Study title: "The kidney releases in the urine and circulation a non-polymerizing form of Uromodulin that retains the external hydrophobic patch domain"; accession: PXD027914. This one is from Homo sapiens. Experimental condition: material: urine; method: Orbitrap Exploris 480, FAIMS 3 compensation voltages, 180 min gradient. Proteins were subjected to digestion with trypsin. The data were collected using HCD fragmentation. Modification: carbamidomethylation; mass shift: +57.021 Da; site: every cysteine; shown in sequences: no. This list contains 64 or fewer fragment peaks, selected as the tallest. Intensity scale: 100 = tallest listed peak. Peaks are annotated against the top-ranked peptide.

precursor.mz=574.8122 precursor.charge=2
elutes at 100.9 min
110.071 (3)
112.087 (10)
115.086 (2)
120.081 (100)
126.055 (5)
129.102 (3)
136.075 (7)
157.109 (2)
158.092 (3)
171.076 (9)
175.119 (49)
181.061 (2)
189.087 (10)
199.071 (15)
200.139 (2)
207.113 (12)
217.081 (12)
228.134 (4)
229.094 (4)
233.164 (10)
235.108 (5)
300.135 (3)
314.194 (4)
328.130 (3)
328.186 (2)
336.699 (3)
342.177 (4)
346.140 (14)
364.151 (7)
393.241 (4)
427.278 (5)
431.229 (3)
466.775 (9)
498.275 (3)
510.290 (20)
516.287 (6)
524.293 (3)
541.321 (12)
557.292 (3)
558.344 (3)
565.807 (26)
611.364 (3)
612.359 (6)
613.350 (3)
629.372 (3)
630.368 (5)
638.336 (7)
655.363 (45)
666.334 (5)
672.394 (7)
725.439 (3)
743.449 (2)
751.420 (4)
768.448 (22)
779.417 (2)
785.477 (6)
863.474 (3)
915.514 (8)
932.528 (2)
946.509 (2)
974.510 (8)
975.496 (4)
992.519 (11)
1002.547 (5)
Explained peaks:
112.087 imm(R-NH3)
120.081 imm(F)
157.109 y1-H2O
158.092 y1-NH3
175.119 y1
189.087 a2
199.071 b2-H2O
200.139 IN-CO internal
207.113 SF-CO internal
217.081 b2
228.134 IN internal
229.094 NN internal
235.108 SF internal
314.194 y2-NH3
328.186 y5-NH3²⁺
336.699 y5²⁺
342.177 INN internal
346.140 b3-H2O
364.151 b3
393.241 y6²⁺
427.278 y3-NH3
466.775 y7²⁺
498.275 NNLR internal
510.290 y8²⁺
541.321 y4-NH3
558.344 y4
565.807 p-H2O²⁺
655.363 y5-NH3
672.394 y5
768.448 y6-NH3
785.477 y6
915.514 y7-NH3
932.528 y7
946.509 a8
974.510 b8
1002.547 y8-NH3
Putative peptide: ESFINNLRR - secure
Mods: none
Elemental formula: C49H81N17O15
Residues the ladder does not order: N6-R8